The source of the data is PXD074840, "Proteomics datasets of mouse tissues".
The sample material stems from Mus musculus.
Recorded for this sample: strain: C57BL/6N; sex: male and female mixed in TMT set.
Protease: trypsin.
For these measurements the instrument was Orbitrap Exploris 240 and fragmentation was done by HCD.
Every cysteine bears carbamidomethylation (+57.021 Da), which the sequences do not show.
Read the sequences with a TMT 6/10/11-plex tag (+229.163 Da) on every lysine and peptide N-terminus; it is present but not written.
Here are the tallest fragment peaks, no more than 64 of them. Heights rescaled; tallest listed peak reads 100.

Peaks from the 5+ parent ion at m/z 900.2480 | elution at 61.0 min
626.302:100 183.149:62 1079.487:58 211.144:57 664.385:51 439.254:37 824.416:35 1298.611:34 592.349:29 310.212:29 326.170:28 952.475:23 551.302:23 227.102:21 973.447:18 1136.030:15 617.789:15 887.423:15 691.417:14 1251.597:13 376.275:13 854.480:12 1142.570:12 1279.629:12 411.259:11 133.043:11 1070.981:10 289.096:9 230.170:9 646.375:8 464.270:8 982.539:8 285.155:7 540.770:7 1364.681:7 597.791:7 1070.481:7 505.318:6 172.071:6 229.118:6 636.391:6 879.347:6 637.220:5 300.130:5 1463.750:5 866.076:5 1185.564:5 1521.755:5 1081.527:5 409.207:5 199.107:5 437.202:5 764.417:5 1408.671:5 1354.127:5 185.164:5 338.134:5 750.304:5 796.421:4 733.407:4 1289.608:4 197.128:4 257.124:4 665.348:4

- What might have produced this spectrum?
  YASICQQNGLVPIVEPEVLPDGDHDLEHCQYVSEK, probability 0.99

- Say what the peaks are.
  133.043  C(cam) immonium
172.071  internal NG
183.149  internal PI-CO
197.128  internal VP
199.107  internal EP-CO
211.144  internal PI
227.102  internal EP
229.118  internal VE
230.170  cleaved tag
257.124  internal QQ
285.155  internal NGL
289.096  internal CQ
300.130  internal QNG
310.212  internal LVP
326.170  internal VEP
376.275  y1
439.254  internal PIVE
464.270  b2
505.318  y2
551.302  b3
592.349  y3
636.391  a4
637.220  internal PDGDHD
646.375  b4-H2O
664.385  b4
665.348  internal PIVEPE
691.417  y4
796.421  a5
824.416  b5
854.480  y5
866.076  y20(3+)
887.423  y12(2+)
952.475  b6
973.447  y14(2+)
982.539  y6
1070.481  y16-H2O(2+)
1070.981  y16-NH3(2+)
1079.487  y16(2+)
1136.030  y17(2+)
1142.570  y7
1185.564  y18(2+)
1251.597  b9
1279.629  y8
1289.608  y20-H2O(2+)
1298.611  y20(2+)
1354.127  y21-H2O(2+)
1364.681  b10
1408.671  y9
1463.750  b11
1521.755  y10

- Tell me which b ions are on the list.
  b2, b3, b4, b5, b6, b9, b10 and b11.

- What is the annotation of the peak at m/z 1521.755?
  m/z 1521.755 is identified as y10, representing the last 10 residues (LEHCQYVSEK), charge 1+.